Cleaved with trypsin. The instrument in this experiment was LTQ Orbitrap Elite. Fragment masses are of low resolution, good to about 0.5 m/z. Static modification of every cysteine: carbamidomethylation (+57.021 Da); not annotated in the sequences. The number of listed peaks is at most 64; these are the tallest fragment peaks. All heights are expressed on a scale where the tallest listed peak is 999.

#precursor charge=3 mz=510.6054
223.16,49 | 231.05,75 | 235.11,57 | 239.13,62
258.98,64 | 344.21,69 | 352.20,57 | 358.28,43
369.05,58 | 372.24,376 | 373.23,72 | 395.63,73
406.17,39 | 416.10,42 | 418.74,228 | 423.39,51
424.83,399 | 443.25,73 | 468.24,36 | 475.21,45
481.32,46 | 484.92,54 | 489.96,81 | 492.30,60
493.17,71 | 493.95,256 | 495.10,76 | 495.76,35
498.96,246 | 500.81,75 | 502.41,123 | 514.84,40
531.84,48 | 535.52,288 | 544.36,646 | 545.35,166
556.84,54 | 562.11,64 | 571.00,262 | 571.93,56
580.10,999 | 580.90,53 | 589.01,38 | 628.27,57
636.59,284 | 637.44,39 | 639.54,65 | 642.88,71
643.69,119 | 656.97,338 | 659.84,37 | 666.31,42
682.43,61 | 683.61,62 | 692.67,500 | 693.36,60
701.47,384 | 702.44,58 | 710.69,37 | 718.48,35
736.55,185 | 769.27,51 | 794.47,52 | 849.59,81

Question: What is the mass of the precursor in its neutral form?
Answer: With 1.00728 as the proton mass, (m/z − 1.00728) × 3 = 1528.794 Da.

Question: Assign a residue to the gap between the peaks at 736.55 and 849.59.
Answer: That is a gap of 113.04, so it matches leucine or isoleucine (L/I) (residue mass 113.08).

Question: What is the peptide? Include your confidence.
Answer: (pyro)-QFLATHLPHFHAK, secure, 99%

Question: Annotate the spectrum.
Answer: 372.24 is b3, 373.23 is b3 iso1, 424.83 is y11+++, 443.25 is b4, 493.95 is y8++, 502.41 is y4, 514.84 is b9++, 535.52 is y9-H2O++, 544.36 is b5 or y9++, 571.00 is y10-H2O++, 580.10 is y10++, 636.59 is y11++, 656.97 is b11++, 692.67 is b12++, 736.55 is y6, 794.47 is b7, 849.59 is y7

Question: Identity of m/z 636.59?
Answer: At m/z 636.59 the ion is y11++, which denotes the last 11 residues (LATHLPHFHAK), charge 2+.

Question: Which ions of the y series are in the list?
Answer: y4, y6, y7, y8, y10 and y11.